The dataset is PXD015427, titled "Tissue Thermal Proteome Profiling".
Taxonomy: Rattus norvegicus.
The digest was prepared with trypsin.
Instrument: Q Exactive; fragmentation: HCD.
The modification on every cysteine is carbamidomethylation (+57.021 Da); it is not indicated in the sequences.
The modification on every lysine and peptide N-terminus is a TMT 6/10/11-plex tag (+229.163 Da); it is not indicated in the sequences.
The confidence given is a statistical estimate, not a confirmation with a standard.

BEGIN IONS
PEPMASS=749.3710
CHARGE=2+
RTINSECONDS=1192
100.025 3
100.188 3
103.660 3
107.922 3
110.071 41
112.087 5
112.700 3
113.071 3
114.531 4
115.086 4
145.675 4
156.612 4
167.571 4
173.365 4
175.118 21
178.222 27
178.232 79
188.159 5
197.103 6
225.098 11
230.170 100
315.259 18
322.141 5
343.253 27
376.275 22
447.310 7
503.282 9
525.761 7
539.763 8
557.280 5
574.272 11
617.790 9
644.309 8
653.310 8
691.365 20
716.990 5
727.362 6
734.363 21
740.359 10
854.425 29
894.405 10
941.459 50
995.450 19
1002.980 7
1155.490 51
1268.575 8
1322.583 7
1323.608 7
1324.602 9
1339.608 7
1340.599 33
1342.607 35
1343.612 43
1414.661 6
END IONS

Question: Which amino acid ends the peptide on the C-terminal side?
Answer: It is arginine (R).

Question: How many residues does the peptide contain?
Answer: 11 residues long.

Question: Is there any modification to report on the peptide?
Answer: None.

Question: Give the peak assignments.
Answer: 175.118 y1, 557.280 y5, 644.309 y6, 894.405 y8, 995.450 y9, 1155.490 y10, 343.253 b1, 503.282 b2, 691.365 b4, 854.425 b5, 941.459 b6, 539.763 b7++, 1323.608 b10, 574.272 b8-H2O++, 617.790 b9-H2O++, 653.310 b10-H2O++, 315.259 a1, 740.359 precursor-H2O++, 197.103 int. SH-CO, 225.098 int. SH, 110.071 immonium H, 112.087 immonium R-NH3, 230.170 intact tag, 1324.602 b10 isotope

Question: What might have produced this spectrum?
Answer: LCTSYSHSSAR
Confidence: secure
Lower-ranked matches: none

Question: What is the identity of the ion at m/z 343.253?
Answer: The peak at m/z 343.253 belongs to b1, i.e. the first residue (L), charge 1+.

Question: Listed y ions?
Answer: y1, y5, y6, y8, y9 and y10.

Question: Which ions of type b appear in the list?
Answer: b1, b2, b4, b5, b6, b7 and b10.